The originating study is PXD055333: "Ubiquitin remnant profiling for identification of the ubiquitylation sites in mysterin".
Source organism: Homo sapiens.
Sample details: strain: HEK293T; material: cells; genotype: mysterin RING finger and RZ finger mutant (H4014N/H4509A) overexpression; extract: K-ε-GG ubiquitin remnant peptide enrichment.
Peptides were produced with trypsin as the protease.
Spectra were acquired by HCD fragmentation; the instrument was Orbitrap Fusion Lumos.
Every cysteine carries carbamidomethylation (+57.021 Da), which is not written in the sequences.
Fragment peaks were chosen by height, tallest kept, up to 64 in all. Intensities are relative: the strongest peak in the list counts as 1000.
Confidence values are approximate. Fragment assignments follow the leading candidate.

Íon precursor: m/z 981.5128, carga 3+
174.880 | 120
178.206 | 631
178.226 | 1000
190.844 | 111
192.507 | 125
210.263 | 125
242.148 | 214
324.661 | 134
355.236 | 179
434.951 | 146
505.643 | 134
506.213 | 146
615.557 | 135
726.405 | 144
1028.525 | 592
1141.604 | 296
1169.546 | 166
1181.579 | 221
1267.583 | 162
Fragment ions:
b2 242.15
b3 355.24
y6 726.41
y10 1028.53
y11 1141.60
Ranking: {"IQLINNM[Oxidation]LDKVNEM[Oxidation]IIGGGMAFTFLK": "60%"}